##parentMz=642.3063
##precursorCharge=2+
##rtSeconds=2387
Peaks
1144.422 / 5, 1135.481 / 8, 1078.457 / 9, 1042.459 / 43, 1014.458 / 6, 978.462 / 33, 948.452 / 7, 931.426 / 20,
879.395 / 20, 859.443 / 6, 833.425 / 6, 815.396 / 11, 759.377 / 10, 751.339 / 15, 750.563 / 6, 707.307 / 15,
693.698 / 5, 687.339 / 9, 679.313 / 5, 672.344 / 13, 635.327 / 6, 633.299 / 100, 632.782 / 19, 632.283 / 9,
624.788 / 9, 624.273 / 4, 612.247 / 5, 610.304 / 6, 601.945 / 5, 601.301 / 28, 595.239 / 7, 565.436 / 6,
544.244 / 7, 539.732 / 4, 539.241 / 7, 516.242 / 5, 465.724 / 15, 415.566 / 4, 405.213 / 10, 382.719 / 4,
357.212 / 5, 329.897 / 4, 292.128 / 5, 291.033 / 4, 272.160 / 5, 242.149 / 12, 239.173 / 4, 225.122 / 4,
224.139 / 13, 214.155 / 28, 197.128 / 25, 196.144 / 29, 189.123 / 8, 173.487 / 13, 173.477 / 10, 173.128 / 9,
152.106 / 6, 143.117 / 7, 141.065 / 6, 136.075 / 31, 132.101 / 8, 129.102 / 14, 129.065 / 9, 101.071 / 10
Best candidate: QLYQRSGDM[Oxidation]GL
Reliability: 99%
Modifications: oxidation on M9; Molecular formula: C53H86N16O19S; Precursor error: +0.4 ppm; Bond coverage: 8 of 10
Interpreted peaks: a1+ 101.071; y1+ 132.101; imm Y 136.075; y2+ 189.123; a2+ 214.155; b2-H2O+ 224.139; b2-NH3+ 225.122; b2+ 242.149; y3-CH4SO+ 272.160; int. YQ 292.128; b3+ 405.213; b8-H2O++ 465.724; b4-NH3+ 516.242; b9-H2O++ 539.241; b9-NH3++ 539.732; y6+ 595.239; parent-CH4SO++ 610.304; parent-H2O++ 633.299; b5-NH3+ 672.344; y7-CH4SO+ 687.339; y7+ 751.339; b6-NH3+ 759.377; y8-CH4SO+ 815.396; b7+ 833.425; y8+ 879.395; b8-NH3+ 931.426; b8+ 948.452; y9-CH4SO+ 978.462; y9+ 1042.459; b9-NH3+ 1078.457; b10-NH3+ 1135.481

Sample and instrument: This sample is of Homo sapiens origin. The sample: run type: fraction series; strain: SK-N-MC expressing HLA-A*02:01; material: cells; health: Ewing sarcoma; treatment: interferon gamma; dose: 100 IU/mL; time: 24 h; extract: HLA class I peptides (bb7.2 immunoprecipitation); fraction: 7. The peptides under study were measured in the absence of a protease digestion step. Instrument: Orbitrap Fusion, HCD.